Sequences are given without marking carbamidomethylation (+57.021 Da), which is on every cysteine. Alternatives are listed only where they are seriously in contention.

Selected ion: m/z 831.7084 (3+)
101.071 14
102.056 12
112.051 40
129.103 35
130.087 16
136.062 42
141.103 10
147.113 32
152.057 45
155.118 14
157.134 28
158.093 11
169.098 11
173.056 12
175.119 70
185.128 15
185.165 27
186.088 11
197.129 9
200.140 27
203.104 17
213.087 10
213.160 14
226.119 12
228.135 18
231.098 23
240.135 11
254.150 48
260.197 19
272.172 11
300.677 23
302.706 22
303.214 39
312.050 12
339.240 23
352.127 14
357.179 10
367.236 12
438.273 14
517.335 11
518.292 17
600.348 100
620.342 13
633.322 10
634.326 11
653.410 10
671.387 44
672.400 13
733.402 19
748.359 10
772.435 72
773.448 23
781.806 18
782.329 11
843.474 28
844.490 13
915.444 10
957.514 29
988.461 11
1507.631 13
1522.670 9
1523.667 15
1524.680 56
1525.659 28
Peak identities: -
Peptide: none found

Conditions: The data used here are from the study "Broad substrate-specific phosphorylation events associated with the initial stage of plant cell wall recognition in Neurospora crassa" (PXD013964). The sample derives from Neurospora crassa. Sample details: strain: FGSC 2489; genotype: wild type; medium: Vogel's salts, pre-grown on 2% sucrose; treatment: D-xylose; dose: 2 mM; time: 2 minute; extract: IMAC phosphopeptide enrichment. Spectra were acquired on Q Exactive.